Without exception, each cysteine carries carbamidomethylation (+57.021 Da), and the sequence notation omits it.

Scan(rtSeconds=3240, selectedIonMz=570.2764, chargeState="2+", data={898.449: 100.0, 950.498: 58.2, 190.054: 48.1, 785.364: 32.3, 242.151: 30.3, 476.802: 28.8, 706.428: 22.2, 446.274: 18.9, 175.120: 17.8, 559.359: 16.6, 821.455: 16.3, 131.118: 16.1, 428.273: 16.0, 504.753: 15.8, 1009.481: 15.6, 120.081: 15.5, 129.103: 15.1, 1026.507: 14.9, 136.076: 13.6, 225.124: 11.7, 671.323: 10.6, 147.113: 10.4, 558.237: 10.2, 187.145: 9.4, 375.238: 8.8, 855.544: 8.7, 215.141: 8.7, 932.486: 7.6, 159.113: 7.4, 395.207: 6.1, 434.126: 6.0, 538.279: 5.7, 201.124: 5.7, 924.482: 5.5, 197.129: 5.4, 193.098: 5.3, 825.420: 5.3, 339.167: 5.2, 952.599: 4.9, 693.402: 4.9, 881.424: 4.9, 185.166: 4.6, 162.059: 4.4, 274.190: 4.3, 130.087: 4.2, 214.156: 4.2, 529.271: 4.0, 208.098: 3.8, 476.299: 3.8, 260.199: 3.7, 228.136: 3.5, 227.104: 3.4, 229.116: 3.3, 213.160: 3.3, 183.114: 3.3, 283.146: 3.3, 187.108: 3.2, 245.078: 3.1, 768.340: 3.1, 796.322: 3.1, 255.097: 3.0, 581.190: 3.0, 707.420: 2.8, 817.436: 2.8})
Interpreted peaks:
y8 950.498
b1 190.054
y6 706.428
y4 446.274
y1 175.120
y5 559.359
y7 821.455
F immonium 120.081
y3 375.238
y8-H2O 932.486
b3 434.126
precursor-CH4SO 2+ 538.279
a1 162.059
y2 274.190
b2-CH4SO 255.097
b4 581.190
Rank 1: [+42.0106]-M[+15.9949]EDFLATVR
Probability correct: 99%
Could also be: nothing close
Chemical formula: C49H78N12O17S
Monoisotopic mass: 1138.5329 Da
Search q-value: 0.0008
Order not fixed by the main ion series: none

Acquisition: Sample details: organism: Colpophyllia natans; material: coral nubbin (tissue with skeleton). The digest was prepared with trypsin. The instrument in this experiment was Orbitrap Fusion Lumos.